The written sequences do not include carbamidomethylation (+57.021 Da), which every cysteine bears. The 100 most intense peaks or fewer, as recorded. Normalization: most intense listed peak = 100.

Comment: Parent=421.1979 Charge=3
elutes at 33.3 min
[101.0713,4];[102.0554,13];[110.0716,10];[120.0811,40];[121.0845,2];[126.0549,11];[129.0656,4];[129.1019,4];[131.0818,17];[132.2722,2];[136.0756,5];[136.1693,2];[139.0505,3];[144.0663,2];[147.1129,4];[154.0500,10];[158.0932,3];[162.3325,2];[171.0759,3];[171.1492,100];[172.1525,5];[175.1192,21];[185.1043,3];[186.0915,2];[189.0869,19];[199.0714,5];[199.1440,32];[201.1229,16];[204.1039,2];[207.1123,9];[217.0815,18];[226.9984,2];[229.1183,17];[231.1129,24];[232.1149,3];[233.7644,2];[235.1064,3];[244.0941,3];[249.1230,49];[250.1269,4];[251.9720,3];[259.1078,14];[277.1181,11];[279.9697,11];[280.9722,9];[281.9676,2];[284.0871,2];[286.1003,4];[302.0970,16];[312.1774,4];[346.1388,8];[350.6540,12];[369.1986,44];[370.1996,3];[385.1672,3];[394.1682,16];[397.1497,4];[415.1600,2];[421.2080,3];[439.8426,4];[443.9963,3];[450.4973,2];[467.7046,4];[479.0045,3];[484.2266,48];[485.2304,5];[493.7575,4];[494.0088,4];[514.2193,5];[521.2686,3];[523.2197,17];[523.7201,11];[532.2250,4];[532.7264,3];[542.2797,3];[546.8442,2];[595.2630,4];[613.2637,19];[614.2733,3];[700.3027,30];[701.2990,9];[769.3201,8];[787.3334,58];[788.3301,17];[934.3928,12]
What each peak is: y1 +R at 175.1192; y2 +H at 312.1774; y3 +G at 369.1986; y3++ at 185.1043; y4 +N[+0.9840] at 484.2266; y5 +E at 613.2637; y6 +S at 700.3027; y6++ at 350.6540; y7 +S at 787.3334; y7++ at 394.1682; y8 +F at 934.3928; y8++ at 467.7046; y9++ +E at 532.2250; b2 +VV at 199.1440; y1-NH3 at 158.0932; y5-H2O at 595.2630; y7-H2O at 769.3201; y7-H2O++ at 385.1672; y9-H2O++ at 523.2197; a2 at 171.1492; internal-SE-CO at 189.0869; internal-SE-H2O at 199.0714; internal-VE-CO at 201.1229; internal-FS-CO at 207.1123; internal-SE at 217.0815; internal-VE at 229.1183; internal-FS at 235.1064; internal-EF-CO at 249.1230; internal-EF-H2O at 259.1078; internal-EF at 277.1181; internal-EN[+0.9840]G-H2O at 284.0871; internal-EN[+0.9840]G at 302.0970; E immonium at 102.0554; H immonium at 110.0716; F immonium at 120.0811; F immonium 13C at 121.0845; a2 13C at 172.1525; internal-EF-CO 13C at 250.1269; y3 13C at 370.1996; y4 13C at 485.2304; y9-H2O++ 13C at 523.7201; y9++ 13C at 532.7264; y7 13C at 788.3301
Proposed peptide: VVEFSSEN[+0.9840]GHR (secure, 99%)
Modifications: deamidation on N8; Calculated monoisotopic mass: 1260.5735 Da; Precursor mass error: -1.3 ppm; Matched intensity: 78%; Measured neutral mass: 1260.572 Da

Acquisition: The sample originates from Arabidopsis thaliana. Experimental condition: strain: Columbia-0; genotype: wild type. The enzyme used for digestion was trypsin. Mass spectrometer: Q Exactive HF. Fragmentation method: HCD.